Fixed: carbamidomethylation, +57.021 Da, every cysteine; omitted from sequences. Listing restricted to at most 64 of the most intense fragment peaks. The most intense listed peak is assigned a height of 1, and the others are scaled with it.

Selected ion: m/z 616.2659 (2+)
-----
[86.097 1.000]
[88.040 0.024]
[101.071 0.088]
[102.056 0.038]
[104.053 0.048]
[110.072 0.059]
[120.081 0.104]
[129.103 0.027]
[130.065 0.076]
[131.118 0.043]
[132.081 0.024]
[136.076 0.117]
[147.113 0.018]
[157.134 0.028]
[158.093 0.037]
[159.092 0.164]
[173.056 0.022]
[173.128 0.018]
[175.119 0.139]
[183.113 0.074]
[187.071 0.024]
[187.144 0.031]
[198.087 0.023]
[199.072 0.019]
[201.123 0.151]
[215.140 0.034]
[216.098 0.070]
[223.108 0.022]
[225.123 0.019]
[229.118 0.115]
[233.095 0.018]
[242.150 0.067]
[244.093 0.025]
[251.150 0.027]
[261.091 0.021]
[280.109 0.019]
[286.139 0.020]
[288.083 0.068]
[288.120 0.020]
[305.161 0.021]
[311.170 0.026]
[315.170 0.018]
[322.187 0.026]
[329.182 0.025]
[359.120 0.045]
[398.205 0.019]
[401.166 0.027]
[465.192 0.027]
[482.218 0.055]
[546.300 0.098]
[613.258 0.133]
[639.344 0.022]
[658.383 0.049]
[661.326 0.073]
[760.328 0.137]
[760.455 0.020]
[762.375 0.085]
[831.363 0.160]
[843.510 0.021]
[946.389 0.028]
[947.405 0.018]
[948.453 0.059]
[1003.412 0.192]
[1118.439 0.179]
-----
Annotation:
| m/z | ion |
|---|---|
| 175.119 | y1 |
| 322.187 | y2 |
| 482.218 | y3 |
| 613.258 | y4 |
| 760.328 | y5 |
| 831.363 | y6 |
| 946.389 | y7 |
| 1003.412 | y8 |
| 1118.439 | y9 |
| 229.118 | b2 |
| 286.139 | b3 |
| 401.166 | b4 |
| 158.093 | y1-NH3 |
| 305.161 | y2-NH3 |
| 465.192 | y3-NH3 |
| 201.123 | a2 |
| 173.056 | int DG |
| 187.071 | int DA |
| 244.093 | int GDA |
| 288.083 | int DGD |
| 359.120 | int DGDA |
| 86.097 | immonium L/I |
| 88.040 | immonium D |
| 104.053 | immonium M |
| 120.081 | immonium F |
Peptide candidates: {"IDGDAFMCFR": "very strong"}
Formula: C53H78N14O16S2; Monoisotopic mass: 1230.5162 Da; Share of listed intensity explained: 62%; Bonds covered: 9 of 9
Looks chimeric with: LQSQVTLQWTDGNTVR, charge 3, m/z 615.99; its peaks: b2 242.150, b3 329.182, y5 546.300, y6 661.326, y7 762.375, y8 948.453

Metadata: Digested with trypsin. The peptide ions were fragmented by HCD.